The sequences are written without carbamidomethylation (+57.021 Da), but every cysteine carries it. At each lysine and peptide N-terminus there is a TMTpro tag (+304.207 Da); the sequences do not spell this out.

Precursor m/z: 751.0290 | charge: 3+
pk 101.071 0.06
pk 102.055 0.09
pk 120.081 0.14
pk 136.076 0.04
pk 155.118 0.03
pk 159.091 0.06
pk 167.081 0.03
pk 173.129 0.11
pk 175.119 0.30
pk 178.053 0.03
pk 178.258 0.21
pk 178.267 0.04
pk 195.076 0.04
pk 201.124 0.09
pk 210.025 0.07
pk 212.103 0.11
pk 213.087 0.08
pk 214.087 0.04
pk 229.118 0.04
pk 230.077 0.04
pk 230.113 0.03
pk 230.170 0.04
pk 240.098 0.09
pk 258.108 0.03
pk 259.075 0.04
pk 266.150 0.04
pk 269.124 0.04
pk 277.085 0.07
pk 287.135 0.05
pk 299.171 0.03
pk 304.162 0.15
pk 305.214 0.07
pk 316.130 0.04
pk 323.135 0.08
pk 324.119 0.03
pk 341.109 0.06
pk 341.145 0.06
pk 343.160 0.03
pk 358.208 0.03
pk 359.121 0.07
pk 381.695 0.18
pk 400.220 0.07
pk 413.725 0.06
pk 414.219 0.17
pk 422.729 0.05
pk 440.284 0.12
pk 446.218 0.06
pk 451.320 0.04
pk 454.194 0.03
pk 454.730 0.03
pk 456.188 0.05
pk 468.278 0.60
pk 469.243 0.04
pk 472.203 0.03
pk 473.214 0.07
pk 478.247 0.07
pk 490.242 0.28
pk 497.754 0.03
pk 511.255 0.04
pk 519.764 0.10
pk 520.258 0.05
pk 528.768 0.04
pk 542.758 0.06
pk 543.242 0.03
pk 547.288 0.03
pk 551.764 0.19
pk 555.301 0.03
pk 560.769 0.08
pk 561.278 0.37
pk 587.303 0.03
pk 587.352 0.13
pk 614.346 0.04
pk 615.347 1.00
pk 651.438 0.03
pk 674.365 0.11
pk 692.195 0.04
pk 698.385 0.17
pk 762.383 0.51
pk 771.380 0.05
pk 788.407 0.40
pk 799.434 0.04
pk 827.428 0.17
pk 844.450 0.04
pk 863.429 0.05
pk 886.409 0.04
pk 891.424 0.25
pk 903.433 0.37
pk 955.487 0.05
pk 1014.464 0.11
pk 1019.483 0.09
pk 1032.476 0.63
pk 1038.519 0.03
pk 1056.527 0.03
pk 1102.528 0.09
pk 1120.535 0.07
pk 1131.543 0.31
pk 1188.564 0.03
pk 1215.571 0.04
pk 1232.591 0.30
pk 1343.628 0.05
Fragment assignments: 175.119: y(1) +R, 304.162: y(2) +E, 490.242: y(3) +W, 561.278: y(4) +A, 674.365: y(5) +L, 788.407: y(6) +N, 903.433: y(7) +D, 1032.476: y(8) +E, 1131.543: y(9) +V, 1232.591: y(10) +T, 468.278: b(1) +Y, 615.347: b(2) +F, 762.383: b(3) +M(ox), 891.424: b(4) +E, 1019.483: b(5) +Q, 1120.535: b(6) +T, 287.135: y(2)-NH3, 473.214: y(3)-NH3, 771.380: y(6)-NH3, 886.409: y(7)-NH3, 1014.464: y(8)-H2O, 1215.571: y(10)-NH3, 1343.628: y(11)-NH3, 698.385: b(3)-CH4SO, 827.428: b(4)-CH4SO, 955.487: b(5)-CH4SO, 1056.527: b(6)-CH4SO, 1102.528: b(6)-H2O, 440.284: a(1), 587.352: a(2), 863.429: a(4), 173.129: internal TV-CO, 201.124: internal TV, 212.103: internal QT-H2O, 229.118: internal VE, 230.077: internal DN, 230.113: internal QT, 240.098: internal EQ-H2O, 258.108: internal EQ, 259.075: internal M(ox)E-H2O, 277.085: internal M(ox)E, 299.171: internal NLA, 316.130: internal WE, 341.109: internal EDN-H2O, 343.160: internal DNL, 359.121: internal EDN, 472.203: internal EDNL, 101.071: immonium Q, 102.055: immonium E, 120.081: immonium F, 136.076: immonium Y, 159.091: immonium W, 305.214: tag ion
Sequences that fit:
1. YFM(ox)EQTVEDNLAWER (99%)
Modified residues: oxidation on M3
Monoisotopic mass: 2250.0588 Da
Bonds covered: 14 of 14
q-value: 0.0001
Protein match: Myomesin 2 (Myom2, Q14BI5)
Residues: 129-143
Residues whose order the peaks leave open: none

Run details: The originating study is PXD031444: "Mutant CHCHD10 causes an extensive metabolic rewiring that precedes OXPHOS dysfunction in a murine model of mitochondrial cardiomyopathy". Sampled organism(s): Mus musculus. Experimental condition: material: heart. Digest: trypsin. Fragmentation was carried out by HCD, with Orbitrap Fusion Lumos as the instrument.